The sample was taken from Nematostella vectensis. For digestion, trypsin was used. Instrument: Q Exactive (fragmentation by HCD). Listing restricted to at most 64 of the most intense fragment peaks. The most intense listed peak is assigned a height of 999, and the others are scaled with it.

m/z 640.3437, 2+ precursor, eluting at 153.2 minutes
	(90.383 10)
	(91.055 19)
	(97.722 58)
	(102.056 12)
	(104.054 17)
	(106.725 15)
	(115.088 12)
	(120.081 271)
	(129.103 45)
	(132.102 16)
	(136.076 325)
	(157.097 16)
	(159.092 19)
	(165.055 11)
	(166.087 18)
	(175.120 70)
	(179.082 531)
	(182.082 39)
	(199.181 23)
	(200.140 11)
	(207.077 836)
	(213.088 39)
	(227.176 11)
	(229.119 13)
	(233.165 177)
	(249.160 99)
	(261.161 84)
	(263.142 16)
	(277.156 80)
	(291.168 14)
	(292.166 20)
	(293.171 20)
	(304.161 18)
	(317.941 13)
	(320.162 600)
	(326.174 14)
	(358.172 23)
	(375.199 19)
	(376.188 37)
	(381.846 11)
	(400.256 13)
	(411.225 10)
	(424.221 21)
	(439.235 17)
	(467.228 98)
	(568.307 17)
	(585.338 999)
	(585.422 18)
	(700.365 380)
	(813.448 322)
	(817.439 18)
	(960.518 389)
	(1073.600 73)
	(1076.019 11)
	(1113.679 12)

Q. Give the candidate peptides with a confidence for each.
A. (+43.01)-YLFIDPLAER
ID confidence: 90%

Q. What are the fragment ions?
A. 102.056 -> immonium E | 120.081 -> immonium F | 136.076 -> immonium Y | 175.120 -> y1 | 179.082 -> a1 | 207.077 -> b1 | 213.088 -> int(DP) | 229.119 -> int(ID) | 233.165 -> int(LF-CO) | 261.161 -> int(LF) | 292.166 -> a2 | 293.171 -> y5^2 | 304.161 -> y2 | 320.162 -> b2 | 326.174 -> int(IDP) | 358.172 -> y3-NH3 | 375.199 -> y3 | 376.188 -> int(FID) | 411.225 -> int(PLAE) | 439.235 -> a3 | 467.228 -> b3 | 568.307 -> y5-NH3 | 585.338 -> y5 | 700.365 -> y6 | 813.448 -> y7 | 960.518 -> y8 | 1073.600 -> y9

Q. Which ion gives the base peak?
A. The ion y5 gives the peak at m/z 585.338; it corresponds to the last 5 residues (PLAER), charge 1+.

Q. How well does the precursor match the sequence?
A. By calculation the m/z is 640.3377, which means an error of +9.4 ppm.

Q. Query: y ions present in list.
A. y1, y2, y3, y5, y6, y7, y8 and y9.

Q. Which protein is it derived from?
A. Uncharacterized protein (NEMVEDRAFT_v1g243058, A7S5T2), residues 59 to 68 (other genes whose proteins hold it: 2).